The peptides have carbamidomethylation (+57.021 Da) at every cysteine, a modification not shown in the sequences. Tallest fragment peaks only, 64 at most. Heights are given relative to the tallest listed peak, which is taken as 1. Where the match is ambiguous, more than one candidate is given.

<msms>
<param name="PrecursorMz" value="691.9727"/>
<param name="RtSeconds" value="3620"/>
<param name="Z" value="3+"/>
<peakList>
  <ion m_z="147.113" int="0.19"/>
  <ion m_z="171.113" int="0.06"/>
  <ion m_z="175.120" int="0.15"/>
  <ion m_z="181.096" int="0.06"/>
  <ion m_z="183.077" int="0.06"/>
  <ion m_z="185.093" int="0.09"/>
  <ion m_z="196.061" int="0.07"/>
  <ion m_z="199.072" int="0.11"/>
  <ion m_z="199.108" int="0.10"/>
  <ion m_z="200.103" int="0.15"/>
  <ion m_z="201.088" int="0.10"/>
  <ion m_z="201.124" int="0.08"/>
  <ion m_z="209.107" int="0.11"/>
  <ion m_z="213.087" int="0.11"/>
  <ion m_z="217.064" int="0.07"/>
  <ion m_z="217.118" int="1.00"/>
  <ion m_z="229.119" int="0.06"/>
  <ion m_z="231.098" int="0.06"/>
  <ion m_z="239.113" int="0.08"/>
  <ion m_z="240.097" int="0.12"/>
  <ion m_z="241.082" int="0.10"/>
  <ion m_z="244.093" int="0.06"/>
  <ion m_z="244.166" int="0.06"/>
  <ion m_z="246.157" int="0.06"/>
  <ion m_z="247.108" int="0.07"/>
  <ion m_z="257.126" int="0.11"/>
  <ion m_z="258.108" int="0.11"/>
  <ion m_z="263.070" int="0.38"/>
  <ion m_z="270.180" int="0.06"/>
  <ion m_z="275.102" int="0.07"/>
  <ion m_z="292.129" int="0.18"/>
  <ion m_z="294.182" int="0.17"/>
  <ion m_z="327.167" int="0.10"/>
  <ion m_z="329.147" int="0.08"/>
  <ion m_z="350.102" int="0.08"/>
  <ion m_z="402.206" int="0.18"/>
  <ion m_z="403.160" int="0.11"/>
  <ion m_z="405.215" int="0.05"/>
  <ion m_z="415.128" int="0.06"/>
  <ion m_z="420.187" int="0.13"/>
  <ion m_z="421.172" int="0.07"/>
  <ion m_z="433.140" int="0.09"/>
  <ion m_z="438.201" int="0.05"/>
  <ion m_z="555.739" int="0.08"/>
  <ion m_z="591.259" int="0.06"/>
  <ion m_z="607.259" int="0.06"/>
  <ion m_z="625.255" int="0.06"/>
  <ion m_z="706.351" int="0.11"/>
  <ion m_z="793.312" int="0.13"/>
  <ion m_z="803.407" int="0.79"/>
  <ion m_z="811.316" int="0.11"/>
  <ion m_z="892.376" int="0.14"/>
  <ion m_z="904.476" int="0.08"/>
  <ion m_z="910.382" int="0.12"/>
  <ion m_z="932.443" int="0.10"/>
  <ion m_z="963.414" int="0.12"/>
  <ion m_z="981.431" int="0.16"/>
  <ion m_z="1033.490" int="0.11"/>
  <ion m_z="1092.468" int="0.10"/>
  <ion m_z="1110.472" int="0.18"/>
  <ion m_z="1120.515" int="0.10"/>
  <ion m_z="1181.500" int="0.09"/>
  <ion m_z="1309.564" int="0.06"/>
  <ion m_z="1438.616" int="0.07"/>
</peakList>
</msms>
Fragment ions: 199.108 (y2-H2O); 217.118 (y2); 231.098 (a2); 241.082 (b2-H2O); 327.167 (y3-H2O); 329.147 (int. EAQ); 403.160 (int. QEY-H2O); 420.187 (int. YQQ); 421.172 (int. QEY); 555.739 (b11²⁺); 591.259 (b12²⁺); 607.259 (b6-H2O); 625.255 (b6); 793.312 (b8-H2O); 811.316 (b8); 892.376 (b9-H2O); 910.382 (b9); 963.414 (b10-H2O); 981.431 (b10); 1092.468 (b11-H2O); 1110.472 (b11); 1181.500 (b12); 1309.564 (b13); 1438.616 (b14)
Best match: EETGAHADVAEAQEYQQPT (99%)
PTMs: none; Molecular formula: C86H128N24O36; Calculated mass: 2072.8923 Da; Intensity explained: 40%; Cleavages seen: 9 of 18; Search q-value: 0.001; Observed mass: 2072.896 Da; Specificity: one end was not made by the enzyme

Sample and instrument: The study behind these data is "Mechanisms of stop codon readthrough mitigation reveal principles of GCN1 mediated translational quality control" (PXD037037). The study's record names Caenorhabditis elegans and Homo sapiens. Peptides were produced with trypsin as the protease. Peptides were fragmented with HCD and the spectra were recorded on Q Exactive HF.